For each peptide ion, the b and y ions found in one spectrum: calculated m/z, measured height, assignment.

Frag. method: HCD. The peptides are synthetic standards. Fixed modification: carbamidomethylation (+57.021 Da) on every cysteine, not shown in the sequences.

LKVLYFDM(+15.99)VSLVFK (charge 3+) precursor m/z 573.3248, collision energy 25
147.113 10 y1
242.186 23 b2
294.181 26 y2
297.186 1 y5^2+
341.255 13 b3
346.721 3 y6^2+
393.250 12 y3
420.238 13 y7^2+
440.252 9 b7^2+
454.339 24 b4
477.752 19 y8^2+
506.334 15 y4
513.770 14 b8^2+
551.286 28 y9^2+
563.304 1 b9^2+
593.366 100 y5
606.820 3 b10^2+
617.402 23 b5
632.818 46 y10^2+
689.360 5 y11^2+
692.434 50 y6
738.894 10 y12^2+
764.471 11 b6
802.941 10 y13^2+
839.470 21 y7
879.497 19 b7
954.496 31 y8
1026.533 16 b8
1101.565 7 y9
1125.601 2 b9
1264.628 3 y10

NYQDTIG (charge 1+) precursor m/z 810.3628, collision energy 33
189.123 7 y2
278.114 75 b2
406.172 100 b3
521.199 32 b4
622.247 30 b5

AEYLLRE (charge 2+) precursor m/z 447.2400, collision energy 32
148.060 1 y1
201.087 28 b2
304.162 9 y2
364.150 4 b3
417.246 36 y3
530.330 45 y4
693.393 100 y5
822.436 7 y6